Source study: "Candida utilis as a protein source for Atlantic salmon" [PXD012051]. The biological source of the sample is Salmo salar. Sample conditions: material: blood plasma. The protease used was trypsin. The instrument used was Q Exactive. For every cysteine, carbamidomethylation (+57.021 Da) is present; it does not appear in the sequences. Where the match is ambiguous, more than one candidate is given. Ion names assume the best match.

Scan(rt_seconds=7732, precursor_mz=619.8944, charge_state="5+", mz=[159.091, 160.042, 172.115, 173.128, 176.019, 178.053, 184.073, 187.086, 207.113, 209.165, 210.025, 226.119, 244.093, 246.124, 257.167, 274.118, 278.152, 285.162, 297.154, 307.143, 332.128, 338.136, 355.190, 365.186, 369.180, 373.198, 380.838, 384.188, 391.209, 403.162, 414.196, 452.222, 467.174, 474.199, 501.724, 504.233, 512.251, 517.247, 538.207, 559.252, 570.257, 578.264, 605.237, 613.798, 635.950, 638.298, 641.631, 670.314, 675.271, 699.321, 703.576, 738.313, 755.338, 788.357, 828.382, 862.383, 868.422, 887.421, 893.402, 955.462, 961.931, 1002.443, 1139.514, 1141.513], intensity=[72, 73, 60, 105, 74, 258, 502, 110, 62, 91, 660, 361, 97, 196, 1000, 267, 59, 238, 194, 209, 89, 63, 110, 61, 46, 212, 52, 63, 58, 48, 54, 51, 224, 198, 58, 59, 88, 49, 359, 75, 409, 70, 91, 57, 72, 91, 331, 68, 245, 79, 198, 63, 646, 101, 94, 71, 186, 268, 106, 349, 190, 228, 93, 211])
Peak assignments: 307.143 y2 +CK; 467.174 y3 +C; 538.207 y4 +A; 675.271 y5 +H; 338.136 y5(2+); 788.357 y6 +L; 887.421 y7 +V; 1002.443 y8 +D; 501.724 y8(2+); 1139.514 y9 +H; 570.257 y9(2+); 893.402 y15(2+); 961.931 y16(2+) +H; 641.631 y16(3+); 384.188 b3 +[Delta:H(2)C(2)]-IM[Oxidation]P; 512.251 b4 +Q; 670.314 b6 +AS; 868.422 b8-CH4SO; 297.154 int(PQA)
Putative peptide: [Delta:H(2)C(2)]-IM[Oxidation]PQASFDQLHMVSETVHDVLHACCK, likely; alternatively [Delta:H(2)C(2)]-IMP[Oxidation]QASFDQLHMVSETVHDVLHACCK, long shot
The doubt is over which residue is modified.
Measured neutral mass: 3094.436 Da